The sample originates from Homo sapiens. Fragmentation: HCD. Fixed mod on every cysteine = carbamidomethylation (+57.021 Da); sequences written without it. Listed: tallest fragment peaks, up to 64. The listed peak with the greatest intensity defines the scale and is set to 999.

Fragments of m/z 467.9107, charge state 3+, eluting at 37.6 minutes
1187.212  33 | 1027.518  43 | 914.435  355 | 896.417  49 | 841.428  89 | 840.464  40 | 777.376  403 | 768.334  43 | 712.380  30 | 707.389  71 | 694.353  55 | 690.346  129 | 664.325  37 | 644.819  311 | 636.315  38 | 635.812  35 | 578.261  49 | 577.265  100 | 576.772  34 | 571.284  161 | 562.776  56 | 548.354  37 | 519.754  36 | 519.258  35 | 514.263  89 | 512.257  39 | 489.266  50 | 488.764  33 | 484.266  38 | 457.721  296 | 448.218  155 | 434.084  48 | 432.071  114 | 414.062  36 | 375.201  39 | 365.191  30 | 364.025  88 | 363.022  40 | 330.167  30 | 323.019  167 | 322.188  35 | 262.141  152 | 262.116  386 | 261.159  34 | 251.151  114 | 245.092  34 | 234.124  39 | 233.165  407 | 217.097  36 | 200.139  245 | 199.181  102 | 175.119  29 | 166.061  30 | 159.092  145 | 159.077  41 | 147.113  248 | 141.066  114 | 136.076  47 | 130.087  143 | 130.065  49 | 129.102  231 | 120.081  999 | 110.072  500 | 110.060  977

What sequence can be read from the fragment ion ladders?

The neutral mass calculated from the precursor m/z 467.9107 and charge 3+ is 1400.710 Da.

Starting from water plus a proton (19.018), the y series reads from the C-terminus:
y1 147.113: +128.095 = K
y2 262.141: +115.028 = D
y3 448.218: +186.077 = W
y4 577.265: +129.047 = E
y5 690.346: +113.081 = L/I
y6 777.376: +87.030 = S
y7 914.435: +137.059 = H
y8 1027.518: +113.083 = L/I
Subtract the last y ion from the whole peptide (MH+): 374.20 = unidentified residues

b series read N-terminus first; origin at a proton (1.007):
b2 261.159: +260.152 = possibly F + L/I
b3 375.201: +114.042 = N
b 712.380: +337.179 = unidentified residues

These singly charged ions give only part of the sequence: {260.152}NLHSLEWDK. L = Leu or Ile.

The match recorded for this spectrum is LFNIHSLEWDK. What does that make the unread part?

260.152 = LF (calculated 260.152)
Its calculated mass is 1400.709 Da, and the precursor gives 1400.710.

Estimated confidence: very strong
Explained peaks:
| m/z | ion |
|---|---|
| 147.113 | y_1 |
| 262.141 | y_2 |
| 448.218 | y_3 |
| 577.265 | y_4 |
| 690.346 | y_5 |
| 777.376 | y_6 |
| 914.435 | y_7 |
| 457.721 | y_7^2+ |
| 1027.518 | y_8 |
| 514.263 | y_8^2+ |
| 571.284 | y_9^2+ |
| 644.819 | y_10^2+ |
| 261.159 | b_2 |
| 375.201 | b_3 |
| 712.380 | b_6 |
| 129.102 | y_1-18 |
| 130.087 | y_1-17 |
| 896.417 | y_7-18 |
| 562.776 | y_9-17^2+ |
| 635.812 | y_10-18^2+ |
| 233.165 | a_2 |
| 234.124 | internal FN-28 |
| 251.151 | internal IH |
| 262.116 | internal FN |
| 330.167 | internal SLE |
| 365.191 | internal NIH |
| 512.257 | internal FNIH |
| 110.072 | imm. H |
| 120.081 | imm. F |
| 159.092 | imm. W |
| 636.315 | y_10-18^2+ isotope |